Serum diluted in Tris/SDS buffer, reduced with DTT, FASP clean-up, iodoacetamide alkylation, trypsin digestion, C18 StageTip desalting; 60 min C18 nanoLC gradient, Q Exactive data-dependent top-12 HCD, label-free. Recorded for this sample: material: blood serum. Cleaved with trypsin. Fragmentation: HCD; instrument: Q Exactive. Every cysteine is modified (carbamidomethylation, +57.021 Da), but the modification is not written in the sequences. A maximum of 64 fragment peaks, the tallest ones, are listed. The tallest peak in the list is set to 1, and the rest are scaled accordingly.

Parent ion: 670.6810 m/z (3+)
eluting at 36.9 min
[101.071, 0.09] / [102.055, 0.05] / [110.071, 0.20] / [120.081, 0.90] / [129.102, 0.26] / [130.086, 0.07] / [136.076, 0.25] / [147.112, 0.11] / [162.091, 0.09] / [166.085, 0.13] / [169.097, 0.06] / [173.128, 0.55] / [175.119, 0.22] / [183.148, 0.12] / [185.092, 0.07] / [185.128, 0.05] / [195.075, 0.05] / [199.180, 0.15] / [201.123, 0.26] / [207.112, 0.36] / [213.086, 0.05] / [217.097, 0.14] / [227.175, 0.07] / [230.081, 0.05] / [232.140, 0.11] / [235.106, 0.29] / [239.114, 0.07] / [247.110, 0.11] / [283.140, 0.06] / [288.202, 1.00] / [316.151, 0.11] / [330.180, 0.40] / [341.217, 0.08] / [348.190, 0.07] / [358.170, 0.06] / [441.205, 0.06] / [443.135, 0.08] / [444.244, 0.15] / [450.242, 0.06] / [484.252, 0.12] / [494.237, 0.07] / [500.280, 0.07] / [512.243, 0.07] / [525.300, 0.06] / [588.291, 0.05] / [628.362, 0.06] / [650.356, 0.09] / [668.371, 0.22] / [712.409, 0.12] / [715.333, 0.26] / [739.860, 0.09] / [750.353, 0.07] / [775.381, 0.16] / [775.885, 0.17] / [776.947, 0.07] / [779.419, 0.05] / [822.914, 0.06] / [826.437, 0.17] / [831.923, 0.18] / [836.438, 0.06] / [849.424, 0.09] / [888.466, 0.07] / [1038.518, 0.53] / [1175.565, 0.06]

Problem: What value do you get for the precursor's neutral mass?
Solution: By the relation M = (m/z − 1.00728) × 3, M is 2009.021 Da.

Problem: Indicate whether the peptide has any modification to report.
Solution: No reportable modification.

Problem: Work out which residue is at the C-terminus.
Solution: Arginine [R].

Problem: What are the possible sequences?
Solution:
* FSILATTTHPDGTPAPDLR (99%)

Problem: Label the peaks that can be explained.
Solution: [(288.202, "y2"), (120.081, "imm(F)"), (173.128, "int SI-CO"), (1038.518, "y10"), (330.180, "b3-H2O"), (207.112, "a2"), (235.106, "b2"), (201.123, "int SI"), (175.119, "y1"), (668.371, "y6"), (110.071, "imm(H)"), (831.923, "y16++"), (826.437, "y8"), (775.885, "y15++ isotope"), (775.381, "y15++"), (199.180, "int IL-CO"), (217.097, "b2-H2O"), (650.356, "y6-H2O"), (739.860, "y14++"), (239.114, "int TH"), (888.466, "y17++"), (185.092, "int PD-CO"), (500.280, "y4"), (348.190, "b3"), (227.175, "int IL"), (169.097, "int PA"), (1175.565, "y11"), (441.205, "int TTTH"), (822.914, "y16-H2O++"), (588.291, "y11++"), (185.128, "int LA"), (213.086, "int PD")]

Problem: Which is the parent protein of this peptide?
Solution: Complement C4-B (LOC106581002, A0A1S3NRS7), residues 371 to 389.

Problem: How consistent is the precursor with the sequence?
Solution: The mass error is -0.3 ppm, as the calculated m/z is 670.6812.